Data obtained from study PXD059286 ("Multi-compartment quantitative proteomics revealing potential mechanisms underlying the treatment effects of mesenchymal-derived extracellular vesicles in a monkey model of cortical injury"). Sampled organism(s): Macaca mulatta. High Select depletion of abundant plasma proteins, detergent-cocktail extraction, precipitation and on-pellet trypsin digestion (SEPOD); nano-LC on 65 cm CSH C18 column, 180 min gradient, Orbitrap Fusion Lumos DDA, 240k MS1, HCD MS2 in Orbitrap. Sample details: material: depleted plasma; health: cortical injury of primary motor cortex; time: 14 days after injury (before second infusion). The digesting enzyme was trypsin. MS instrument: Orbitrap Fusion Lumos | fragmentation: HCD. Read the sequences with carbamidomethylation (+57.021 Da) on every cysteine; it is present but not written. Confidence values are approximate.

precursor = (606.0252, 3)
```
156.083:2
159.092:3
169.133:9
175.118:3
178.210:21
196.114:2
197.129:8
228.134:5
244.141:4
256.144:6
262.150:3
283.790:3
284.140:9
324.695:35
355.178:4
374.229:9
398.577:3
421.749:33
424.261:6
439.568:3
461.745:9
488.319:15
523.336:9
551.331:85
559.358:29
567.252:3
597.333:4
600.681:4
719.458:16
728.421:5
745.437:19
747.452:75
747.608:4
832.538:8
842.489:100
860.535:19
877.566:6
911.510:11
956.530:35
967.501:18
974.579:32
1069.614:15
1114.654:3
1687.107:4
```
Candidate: RSPPLPVLNPWALLSR
Match probability: 99%
Other contenders: none
Elemental formula: C85H138N24O20
Calculated monoisotopic mass: 1815.0519 Da
Precursor error: +1.0 ppm
Intensity explained: 84%
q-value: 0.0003
Observed mass: 1815.054 Da
Termini: one end was not made by the enzyme
Stretches of unproven order: R1-S2, P3-L5
Interpreted peaks:
imm W	159.092
int PV-CO	169.133
y1	175.118
int PV	197.129
int LN	228.134
b2	244.141
int PW-CO	256.144
y2	262.150
int PW	284.140
b6^2	324.695
int PWA	355.178
b7^2	374.229
y7^2	421.749
y4	488.319
a5	523.336
b5	551.331
y5	559.358
a7	719.458
y6	745.437
b7	747.452
a8	832.538
y7	842.489
b8	860.535
y8	956.530
b9	974.579
y9	1069.614